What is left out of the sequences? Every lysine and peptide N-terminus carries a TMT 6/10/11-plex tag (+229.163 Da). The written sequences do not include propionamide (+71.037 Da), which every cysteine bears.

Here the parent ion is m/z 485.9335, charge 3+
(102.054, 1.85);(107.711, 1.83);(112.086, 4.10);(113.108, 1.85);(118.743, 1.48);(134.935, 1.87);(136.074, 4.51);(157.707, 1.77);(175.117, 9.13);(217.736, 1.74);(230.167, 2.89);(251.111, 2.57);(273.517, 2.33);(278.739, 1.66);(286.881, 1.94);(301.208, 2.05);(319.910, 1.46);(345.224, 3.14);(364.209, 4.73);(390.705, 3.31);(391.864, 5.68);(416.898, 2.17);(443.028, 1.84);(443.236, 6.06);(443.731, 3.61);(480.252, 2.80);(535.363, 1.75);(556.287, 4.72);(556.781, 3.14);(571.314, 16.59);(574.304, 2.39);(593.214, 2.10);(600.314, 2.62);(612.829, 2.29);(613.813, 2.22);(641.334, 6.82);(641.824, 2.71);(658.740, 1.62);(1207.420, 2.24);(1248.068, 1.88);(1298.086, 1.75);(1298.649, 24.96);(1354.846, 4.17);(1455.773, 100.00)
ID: AQGNERPELGR
Probability: 0.99
Modified residues: only the fixed ones
Molecular formula: C57[13C]4H103N20[15N]O20
Precursor mass error: -0.4 ppm
Share of listed intensity explained: 65%
Backbone bonds with an ion: 7 of 10
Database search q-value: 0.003
Source protein: Ankyrin repeat domain-containing protein 63 (Ankrd63, A2ARS0)
Residues: 255-265
Taxon: Mus musculus
Measured neutral mass: 1454.779 Da
Stretches of unproven order: Q2-N4, P7-E8
Explained peaks: 1455.773 parent | 571.314 y5 | 175.117 y1 | 641.334 b10^2+ | 443.236 b6^2+ | 364.209 y6^2+ | 556.287 b8^2+ | 112.086 imm. R-NH3 | 345.224 y3 | 230.167 whole tag | 480.252 parent-NH3^3+ | 600.314 b4 | 612.829 b9^2+ | 301.208 b1 | 102.054 imm. E

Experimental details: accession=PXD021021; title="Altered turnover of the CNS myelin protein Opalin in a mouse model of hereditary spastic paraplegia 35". organism=Mus musculus. Recorded for this sample: material: brain myelin; mixed conditions: wild type and FA2H knockout at 6, 13 and 17 months. For digestion, trypsin was used. Spectra from LTQ Orbitrap Velos. Fragment m/z values are singly charged equivalents where a charge could be assigned, and as recorded otherwise.